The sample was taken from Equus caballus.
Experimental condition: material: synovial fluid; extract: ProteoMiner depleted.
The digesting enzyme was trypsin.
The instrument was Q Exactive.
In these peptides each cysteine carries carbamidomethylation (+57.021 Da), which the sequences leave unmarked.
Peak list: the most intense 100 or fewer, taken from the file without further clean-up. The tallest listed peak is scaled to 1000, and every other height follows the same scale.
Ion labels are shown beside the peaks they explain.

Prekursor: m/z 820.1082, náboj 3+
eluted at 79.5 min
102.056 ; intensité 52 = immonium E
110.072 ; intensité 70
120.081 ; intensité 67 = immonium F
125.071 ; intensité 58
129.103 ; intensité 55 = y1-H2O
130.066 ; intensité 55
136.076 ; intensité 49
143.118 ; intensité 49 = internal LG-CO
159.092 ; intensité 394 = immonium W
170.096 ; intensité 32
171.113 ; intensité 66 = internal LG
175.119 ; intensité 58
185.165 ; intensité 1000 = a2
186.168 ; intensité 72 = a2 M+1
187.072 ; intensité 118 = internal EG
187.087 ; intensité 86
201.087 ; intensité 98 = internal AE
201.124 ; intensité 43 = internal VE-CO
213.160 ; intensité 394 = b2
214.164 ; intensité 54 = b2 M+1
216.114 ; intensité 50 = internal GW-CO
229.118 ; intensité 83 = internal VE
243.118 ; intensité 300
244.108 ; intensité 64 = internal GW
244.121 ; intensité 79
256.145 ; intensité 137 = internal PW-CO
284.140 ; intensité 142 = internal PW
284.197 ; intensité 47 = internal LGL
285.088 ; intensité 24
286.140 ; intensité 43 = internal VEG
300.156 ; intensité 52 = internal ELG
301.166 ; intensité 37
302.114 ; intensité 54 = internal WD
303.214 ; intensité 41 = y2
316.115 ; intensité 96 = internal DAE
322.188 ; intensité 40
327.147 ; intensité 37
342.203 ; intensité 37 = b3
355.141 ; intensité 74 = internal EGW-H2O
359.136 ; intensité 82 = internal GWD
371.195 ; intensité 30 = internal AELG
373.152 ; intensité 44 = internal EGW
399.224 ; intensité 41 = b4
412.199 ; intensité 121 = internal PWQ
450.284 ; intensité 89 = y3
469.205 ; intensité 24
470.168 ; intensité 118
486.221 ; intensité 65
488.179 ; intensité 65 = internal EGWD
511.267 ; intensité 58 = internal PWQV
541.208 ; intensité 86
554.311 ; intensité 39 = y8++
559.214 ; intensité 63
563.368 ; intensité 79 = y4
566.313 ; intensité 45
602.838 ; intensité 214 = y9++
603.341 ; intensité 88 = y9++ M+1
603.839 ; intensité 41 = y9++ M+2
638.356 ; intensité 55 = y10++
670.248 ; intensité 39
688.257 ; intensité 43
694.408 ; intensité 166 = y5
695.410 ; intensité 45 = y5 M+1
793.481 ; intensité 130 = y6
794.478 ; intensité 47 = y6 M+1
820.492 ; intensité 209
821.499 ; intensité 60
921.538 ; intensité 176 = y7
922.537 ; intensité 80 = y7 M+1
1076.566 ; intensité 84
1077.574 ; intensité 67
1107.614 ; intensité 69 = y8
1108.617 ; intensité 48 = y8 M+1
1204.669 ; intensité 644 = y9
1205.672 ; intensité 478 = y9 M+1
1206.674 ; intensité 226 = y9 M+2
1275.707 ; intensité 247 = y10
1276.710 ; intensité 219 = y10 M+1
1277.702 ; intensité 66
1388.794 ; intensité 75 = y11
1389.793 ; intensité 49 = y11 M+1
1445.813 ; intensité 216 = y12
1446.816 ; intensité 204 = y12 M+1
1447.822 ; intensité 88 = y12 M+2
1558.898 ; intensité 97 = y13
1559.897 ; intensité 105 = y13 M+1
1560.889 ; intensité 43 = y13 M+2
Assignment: IVEGWDAELGLAPWQVMIFRK - very high, 99%
Theoretical neutral mass: 2457.2879 Da
Precursor mass error: +6.1 ppm
Matched intensity: 81%
Cleavages seen: 15 of 20
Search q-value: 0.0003
Protein match: Prothrombin (F2, F7BFJ1)
Location: 364-384
Measured neutral mass: 2457.303 Da